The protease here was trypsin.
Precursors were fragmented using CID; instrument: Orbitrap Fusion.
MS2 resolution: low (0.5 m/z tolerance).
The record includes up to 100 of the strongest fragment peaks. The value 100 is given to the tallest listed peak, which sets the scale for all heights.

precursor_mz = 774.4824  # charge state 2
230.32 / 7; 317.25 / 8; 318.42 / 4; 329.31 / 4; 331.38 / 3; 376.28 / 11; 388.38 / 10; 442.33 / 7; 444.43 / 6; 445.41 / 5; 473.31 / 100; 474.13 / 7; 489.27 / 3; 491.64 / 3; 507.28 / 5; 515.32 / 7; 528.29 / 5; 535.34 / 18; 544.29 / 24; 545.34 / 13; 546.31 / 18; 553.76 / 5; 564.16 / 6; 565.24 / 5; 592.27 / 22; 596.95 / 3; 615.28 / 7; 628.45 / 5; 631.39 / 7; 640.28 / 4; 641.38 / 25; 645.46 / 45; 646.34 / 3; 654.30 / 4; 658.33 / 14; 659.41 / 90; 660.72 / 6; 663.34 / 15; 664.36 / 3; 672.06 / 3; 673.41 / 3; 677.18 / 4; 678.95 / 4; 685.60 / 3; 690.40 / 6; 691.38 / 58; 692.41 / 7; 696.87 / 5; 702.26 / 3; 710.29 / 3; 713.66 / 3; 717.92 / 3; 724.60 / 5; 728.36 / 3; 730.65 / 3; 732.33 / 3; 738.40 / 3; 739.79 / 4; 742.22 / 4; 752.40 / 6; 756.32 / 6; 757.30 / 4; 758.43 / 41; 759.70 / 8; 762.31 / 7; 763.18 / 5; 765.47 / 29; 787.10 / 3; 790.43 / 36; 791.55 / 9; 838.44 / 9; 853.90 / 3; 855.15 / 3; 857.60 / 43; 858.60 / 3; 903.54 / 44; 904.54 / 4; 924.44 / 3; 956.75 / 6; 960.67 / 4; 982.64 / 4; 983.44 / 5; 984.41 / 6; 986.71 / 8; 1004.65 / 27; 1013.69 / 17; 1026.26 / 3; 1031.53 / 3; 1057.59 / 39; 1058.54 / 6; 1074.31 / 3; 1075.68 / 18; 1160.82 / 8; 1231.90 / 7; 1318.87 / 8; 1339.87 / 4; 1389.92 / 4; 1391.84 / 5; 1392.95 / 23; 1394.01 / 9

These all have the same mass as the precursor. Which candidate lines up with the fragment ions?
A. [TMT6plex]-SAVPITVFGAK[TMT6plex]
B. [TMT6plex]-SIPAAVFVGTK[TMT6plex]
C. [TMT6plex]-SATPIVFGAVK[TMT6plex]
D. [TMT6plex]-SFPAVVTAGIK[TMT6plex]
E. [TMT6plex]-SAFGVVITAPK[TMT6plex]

E

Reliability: 0.99
Fragment assignments:
* 317.25 = b1
* 376.28 = y1
* 388.38 = b2
* 473.31 = y2
* 474.13 = y2 isotope
* 507.28 = a3
* 535.34 = b3
* 544.29 = y3
* 592.27 = b4
* 628.45 = y4-17
* 645.46 = y4
* 646.34 = y4 isotope
* 663.34 = a5
* 673.41 = b5-18
* 691.38 = b5
* 692.41 = b5 isotope
* 758.43 = y5
* 765.47 = precursor-18(2+)
* 790.43 = b6
* 791.55 = b6 isotope
* 857.60 = y6
* 858.60 = y6 isotope
* 903.54 = b7
* 904.54 = b7 isotope
* 986.71 = b8-18
* 1004.65 = b8
* 1013.69 = y8
* 1057.59 = b9-18
* 1058.54 = b9-18 isotope
* 1075.68 = b9
* 1160.82 = y9